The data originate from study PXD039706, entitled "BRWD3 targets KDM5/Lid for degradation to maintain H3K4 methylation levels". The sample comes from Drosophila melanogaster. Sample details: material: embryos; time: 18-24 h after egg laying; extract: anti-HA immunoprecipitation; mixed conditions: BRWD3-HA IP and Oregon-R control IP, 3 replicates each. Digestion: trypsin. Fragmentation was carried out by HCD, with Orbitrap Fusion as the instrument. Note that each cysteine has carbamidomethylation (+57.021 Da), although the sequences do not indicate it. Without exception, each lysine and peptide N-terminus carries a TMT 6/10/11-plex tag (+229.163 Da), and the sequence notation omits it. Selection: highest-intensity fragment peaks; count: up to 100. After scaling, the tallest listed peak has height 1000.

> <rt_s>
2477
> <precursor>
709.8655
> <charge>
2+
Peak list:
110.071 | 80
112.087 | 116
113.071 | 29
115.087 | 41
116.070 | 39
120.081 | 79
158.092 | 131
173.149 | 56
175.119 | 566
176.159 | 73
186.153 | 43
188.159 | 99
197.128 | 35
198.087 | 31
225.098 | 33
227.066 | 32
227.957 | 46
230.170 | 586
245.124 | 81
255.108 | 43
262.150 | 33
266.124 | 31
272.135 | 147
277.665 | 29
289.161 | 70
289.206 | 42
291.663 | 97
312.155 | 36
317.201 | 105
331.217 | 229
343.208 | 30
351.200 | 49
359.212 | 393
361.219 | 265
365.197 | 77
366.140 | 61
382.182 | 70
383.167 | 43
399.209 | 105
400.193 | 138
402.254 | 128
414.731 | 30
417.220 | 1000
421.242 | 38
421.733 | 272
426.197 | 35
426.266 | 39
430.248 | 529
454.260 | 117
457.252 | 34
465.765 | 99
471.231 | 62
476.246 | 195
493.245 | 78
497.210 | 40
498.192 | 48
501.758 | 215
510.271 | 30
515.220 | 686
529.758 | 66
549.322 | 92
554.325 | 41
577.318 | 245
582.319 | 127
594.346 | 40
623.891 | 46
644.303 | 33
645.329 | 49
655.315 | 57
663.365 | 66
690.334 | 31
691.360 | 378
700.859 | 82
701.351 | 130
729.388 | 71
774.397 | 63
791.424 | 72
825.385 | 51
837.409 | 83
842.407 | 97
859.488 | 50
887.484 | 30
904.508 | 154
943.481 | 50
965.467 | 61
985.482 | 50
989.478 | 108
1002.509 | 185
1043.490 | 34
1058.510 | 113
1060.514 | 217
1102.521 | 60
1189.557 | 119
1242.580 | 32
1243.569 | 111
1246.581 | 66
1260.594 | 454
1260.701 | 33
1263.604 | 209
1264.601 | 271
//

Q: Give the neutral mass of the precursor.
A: It is 1417.716 Da, since (m/z − 1.00728) × 2 gives that value.

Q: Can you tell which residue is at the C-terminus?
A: Arginine, written R.

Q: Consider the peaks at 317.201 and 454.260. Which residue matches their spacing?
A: Gap of 137.059 observed, consistent with residue mass 137.059 for histidine (H).

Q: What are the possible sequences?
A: SHQFVDDVSR (confidence 99%)

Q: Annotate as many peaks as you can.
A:
immonium H 110.071
immonium R-NH3 112.087
immonium F 120.081
y1-NH3+ 158.092
y1+ 175.119
intact tag 230.170
y2-NH3+ 245.124
y2+ 262.150
a1+ 289.206
b1+ 317.201
y3-H2O+ 343.208
y3+ 361.219
b5++ 414.731
a2+ 426.266
b2+ 454.260
y4+ 476.246
b7++ 529.758
a3+ 554.325
b3+ 582.319
y6+ 690.334
p-H2O++ 700.859
p-NH3++ 701.351
b4+ 729.388
y7+ 837.409
b6+ 943.481
y8+ 965.467
b7+ 1058.510
y9+ 1102.521

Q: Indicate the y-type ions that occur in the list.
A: y1, y2, y3, y4, y6, y7, y8 and y9.

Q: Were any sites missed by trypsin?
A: Zero missed sites.